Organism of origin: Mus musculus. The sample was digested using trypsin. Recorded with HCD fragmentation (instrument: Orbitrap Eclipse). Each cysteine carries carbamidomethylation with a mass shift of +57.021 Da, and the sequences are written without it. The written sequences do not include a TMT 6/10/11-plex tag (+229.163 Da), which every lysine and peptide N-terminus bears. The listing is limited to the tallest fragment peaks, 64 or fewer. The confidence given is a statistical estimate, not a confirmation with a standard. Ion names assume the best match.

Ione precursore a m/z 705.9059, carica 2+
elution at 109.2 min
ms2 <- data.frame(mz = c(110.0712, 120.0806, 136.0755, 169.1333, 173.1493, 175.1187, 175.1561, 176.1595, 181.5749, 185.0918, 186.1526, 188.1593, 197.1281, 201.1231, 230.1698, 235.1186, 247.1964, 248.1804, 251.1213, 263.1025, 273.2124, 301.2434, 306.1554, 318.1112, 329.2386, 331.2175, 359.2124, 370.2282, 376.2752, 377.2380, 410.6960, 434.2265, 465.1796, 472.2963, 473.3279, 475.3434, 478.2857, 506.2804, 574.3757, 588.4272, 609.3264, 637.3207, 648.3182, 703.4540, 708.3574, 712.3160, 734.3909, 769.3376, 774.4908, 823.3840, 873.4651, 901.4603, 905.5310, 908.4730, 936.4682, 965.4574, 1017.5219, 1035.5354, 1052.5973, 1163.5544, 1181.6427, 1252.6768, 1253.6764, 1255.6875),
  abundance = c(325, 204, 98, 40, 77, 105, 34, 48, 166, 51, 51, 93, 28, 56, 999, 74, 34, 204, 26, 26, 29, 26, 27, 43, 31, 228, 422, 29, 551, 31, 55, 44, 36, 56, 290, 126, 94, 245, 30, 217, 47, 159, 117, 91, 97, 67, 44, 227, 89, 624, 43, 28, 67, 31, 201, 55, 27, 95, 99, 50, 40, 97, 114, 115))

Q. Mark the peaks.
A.
| m/z | ion |
|---|---|
| 376.2752 | y1 +K |
| 475.3434 | y2 +V |
| 588.4272 | y3 +L |
| 703.4540 | y4 +D |
| 774.4908 | y5 +A |
| 905.5310 | y6 +M |
| 1052.5973 | y7 +F |
| 359.2124 | b1 +E |
| 506.2804 | b2 +F |
| 637.3207 | b3 +M |
| 708.3574 | b4 +A |
| 823.3840 | b5 +D |
| 936.4682 | b6 +L |
| 1035.5354 | b7 +V |
| 1017.5219 | b7-H2O |
| 331.2175 | a1 |
| 478.2857 | a2 |
| 609.3264 | a3 |
| 908.4730 | a6 |
| 318.1112 | internal MAD |
| 465.1796 | internal FMAD |
| 120.0806 | imm. F |
| 230.1698 | tag ion |

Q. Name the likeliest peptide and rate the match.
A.
1) EFMADLVK, probability 99%